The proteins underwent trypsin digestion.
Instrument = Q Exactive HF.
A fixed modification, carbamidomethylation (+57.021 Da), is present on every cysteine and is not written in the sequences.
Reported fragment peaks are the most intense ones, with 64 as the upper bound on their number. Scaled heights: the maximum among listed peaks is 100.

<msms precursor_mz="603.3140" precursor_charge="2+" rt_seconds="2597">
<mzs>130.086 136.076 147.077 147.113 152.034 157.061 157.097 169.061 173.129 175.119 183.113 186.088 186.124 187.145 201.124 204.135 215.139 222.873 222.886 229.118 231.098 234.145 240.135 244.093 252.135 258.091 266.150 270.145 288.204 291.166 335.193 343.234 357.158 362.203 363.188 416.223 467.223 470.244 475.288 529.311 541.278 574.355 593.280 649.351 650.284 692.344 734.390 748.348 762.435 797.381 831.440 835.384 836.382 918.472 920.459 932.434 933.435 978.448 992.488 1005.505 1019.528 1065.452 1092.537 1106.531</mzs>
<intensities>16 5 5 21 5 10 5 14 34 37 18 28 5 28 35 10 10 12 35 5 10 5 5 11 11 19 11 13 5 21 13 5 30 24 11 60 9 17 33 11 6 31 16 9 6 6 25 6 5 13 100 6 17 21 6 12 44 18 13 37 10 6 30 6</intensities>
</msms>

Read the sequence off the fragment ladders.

The uncharged mass of the precursor at m/z 603.3140 (2+) is 1204.613 Da.

Beginning at water plus a proton (19.018), read the y ions from the C-terminus:
y1 147.113: +128.095 = K
y2 204.135: +57.022 = G
y3 291.166: +87.031 = S
y4 362.203: +71.037 = A
y5 475.288: +113.085 = L/I
y6 574.355: +99.067 = V
y7 734.390: +160.035 = C(+57.02)
y8 831.440: +97.050 = P
y9 918.472: +87.032 = S
y10 1005.505: +87.033 = S
y11 1092.537: +87.032 = S
The whole peptide (MH+) lies 113.08 above the last y ion, matching L/I

It matches LSSSPCVLASGK, which is 1204.612 Da by calculation. Telling L from I takes more than these masses.

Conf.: 0.99
Peak assignments: 147.11 [y1], 204.14 [y2], 291.17 [y3], 362.20 [y4], 475.29 [y5], 574.36 [y6], 734.39 [y7], 831.44 [y8], 416.22 [y8(2+)], 918.47 [y9], 1005.51 [y10], 1092.54 [y11], 201.12 [b2], 130.09 [y1-NH3], 186.12 [y2-H2O], 183.11 [b2-H2O], 270.15 [b3-H2O], 173.13 [a2], 258.09 [int(PC)], 357.16 [int(PCV)], 470.24 [int(PCVL)], 541.28 [int(PCVLA)]